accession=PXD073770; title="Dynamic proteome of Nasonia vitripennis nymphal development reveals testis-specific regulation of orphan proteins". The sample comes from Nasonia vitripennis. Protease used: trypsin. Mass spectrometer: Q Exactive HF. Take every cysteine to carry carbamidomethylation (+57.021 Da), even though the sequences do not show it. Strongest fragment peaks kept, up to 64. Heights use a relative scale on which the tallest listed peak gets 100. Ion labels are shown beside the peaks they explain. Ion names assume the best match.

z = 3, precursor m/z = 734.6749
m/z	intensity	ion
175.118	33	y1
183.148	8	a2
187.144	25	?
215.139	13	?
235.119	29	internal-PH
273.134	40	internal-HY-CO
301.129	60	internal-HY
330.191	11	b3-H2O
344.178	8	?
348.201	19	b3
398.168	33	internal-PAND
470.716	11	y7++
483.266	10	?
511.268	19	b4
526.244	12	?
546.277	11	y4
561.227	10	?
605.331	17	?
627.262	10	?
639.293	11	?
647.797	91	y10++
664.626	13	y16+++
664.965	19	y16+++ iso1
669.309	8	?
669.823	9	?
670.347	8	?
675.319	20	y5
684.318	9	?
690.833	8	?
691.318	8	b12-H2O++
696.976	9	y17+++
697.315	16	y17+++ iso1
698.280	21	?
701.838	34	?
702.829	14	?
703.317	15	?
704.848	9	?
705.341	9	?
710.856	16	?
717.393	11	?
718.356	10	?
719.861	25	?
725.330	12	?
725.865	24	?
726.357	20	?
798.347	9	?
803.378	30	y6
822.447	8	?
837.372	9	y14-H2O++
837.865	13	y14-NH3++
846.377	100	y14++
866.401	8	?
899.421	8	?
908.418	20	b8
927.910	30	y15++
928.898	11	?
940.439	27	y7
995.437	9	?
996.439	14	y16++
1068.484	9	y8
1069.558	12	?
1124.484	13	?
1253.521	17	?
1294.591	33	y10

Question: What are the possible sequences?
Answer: LPHYPANDPEQHQENAWR (confident)